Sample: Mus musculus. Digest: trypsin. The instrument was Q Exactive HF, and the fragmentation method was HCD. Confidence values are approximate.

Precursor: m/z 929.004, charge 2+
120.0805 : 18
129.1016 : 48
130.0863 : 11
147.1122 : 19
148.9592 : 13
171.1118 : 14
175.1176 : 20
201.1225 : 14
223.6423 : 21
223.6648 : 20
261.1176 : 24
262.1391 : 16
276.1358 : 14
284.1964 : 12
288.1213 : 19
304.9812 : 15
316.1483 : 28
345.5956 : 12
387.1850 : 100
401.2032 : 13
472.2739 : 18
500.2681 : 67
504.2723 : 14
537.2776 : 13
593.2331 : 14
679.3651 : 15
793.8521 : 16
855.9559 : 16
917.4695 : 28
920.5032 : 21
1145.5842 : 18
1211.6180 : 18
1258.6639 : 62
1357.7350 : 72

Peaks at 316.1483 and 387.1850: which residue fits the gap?
Here the gap is 71.0367, a match for alanine (A) with its residue mass of 71.0371.

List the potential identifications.
VTDAIVLLDREQGGKDK - almost certain, 99%

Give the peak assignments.
* 387.1850 = b4
* 1357.7350 = y12
* 500.2681 = b5
* 1258.6639 = y11
* 129.1016 = y1-18
* 917.4695 = y8
* 316.1483 = b3
* 147.1122 = y1
* 472.2739 = a5
* 1145.5842 = y10
* 262.1391 = y2
* 855.9559 = b16(2+)
* 679.3651 = y12(2+)
* 504.2723 = y5
* 201.1225 = b2
* 401.2032 = int(TDAI)
* 284.1964 = int(AIV)
* 130.0863 = y1-17

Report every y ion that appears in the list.
y1, y2, y5, y8, y10, y11 and y12.

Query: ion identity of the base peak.
m/z 387.1850 = b4; the first 4 residues (VTDA), charge 1+.